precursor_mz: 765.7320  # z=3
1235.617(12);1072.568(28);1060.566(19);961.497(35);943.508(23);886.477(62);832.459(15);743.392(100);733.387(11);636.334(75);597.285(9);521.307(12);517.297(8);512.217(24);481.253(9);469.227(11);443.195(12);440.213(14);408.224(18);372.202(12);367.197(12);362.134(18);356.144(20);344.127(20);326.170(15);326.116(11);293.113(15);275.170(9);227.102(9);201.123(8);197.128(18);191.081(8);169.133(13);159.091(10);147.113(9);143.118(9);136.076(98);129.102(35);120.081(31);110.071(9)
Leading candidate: [Delta:H(2)C(2)]-LGPGGLDPVEVYESLPEELQK (90%)
PTMs: an acetaldehyde adduct on the N-terminus
Calculated monoisotopic mass: 2294.1682 Da
Precursor mass error: +2.6 ppm
Backbone bonds with an ion: 13 of 20
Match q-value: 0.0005
Organism: Homo sapiens
Measured neutral mass: 2294.174 Da
Residues whose order the peaks leave open: L1-G2, P3-G5, Y12-E13, S14-L15, P16-E17, E18-L19
What each peak is:
y1-H2O	129.102
immonium Y	136.076
y1	147.113
a2	169.133
b2	197.128
int SL	201.123
int PE	227.102
y2	275.170
int YE	293.113
int LDP	326.170
int PEE	356.144
y6++	372.202
b5	408.224
int PGGLD	440.213
int LPEE	469.227
y4	517.297
b6	521.307
int PEELQ	597.285
b7	636.334
b8	733.387
y6	743.392
b9	832.459
y8	943.508
b10	961.497
b11	1060.566
y10	1235.617

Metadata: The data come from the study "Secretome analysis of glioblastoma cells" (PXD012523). Sample: Homo sapiens. The sample: strain: LN308 glioblastoma cell line; material: conditioned medium (secretome); medium: serum-free DMEM; extract: ethanol-precipitated proteins, tryptic digest. The proteins were cleaved with trypsin. Acquisition: HCD on Q Exactive.